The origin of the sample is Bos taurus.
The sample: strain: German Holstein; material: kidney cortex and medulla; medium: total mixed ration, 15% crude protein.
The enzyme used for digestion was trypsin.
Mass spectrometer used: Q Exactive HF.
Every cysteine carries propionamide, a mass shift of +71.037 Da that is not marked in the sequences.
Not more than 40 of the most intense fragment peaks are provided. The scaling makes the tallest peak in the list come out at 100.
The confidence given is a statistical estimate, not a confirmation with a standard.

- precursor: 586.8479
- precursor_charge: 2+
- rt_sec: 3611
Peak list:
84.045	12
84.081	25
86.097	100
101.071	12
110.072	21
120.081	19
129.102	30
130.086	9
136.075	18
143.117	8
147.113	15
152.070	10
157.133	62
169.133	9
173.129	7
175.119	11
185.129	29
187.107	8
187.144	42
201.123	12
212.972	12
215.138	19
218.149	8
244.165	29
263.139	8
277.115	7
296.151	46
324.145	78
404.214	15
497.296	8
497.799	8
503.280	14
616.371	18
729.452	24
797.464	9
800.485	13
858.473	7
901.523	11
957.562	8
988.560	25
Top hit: ALSTAILVGEAK
Match probability: 0.99
Not ruled out: none in contention
Modifications: none
Molecular formula: C52H93N13O17
Monoisotopic mass: 1171.6812 Da
Error: +0.0 ppm
Explained intensity: 55%
Bonds covered: 9 of 11
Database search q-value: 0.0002
Source protein: Methylmalonate-semialdehyde/malonate-semialdehyde dehydrogenase [acylating], mitochondrial (ALDH6A1, Q07536)
Precursor neutral mass: 1171.681 Da
Specificity: one end was not made by the enzyme
Order not shown by the fragments: A1-L2, G9-E10
Peak assignments: imm(E-H2O) (84.045); imm(K-NH3) (84.081); imm(L/I) (86.097); y1-H2O (129.102); y1-NH3 (130.086); y1 (147.113); a2 (157.133); b2 (185.129); y2-NH3 (201.123); y2 (218.149); a3 (244.165); y4 (404.214); y5 (503.280); y6 (616.371); y7 (729.452); y8 (800.485); y9 (901.523); y10 (988.560)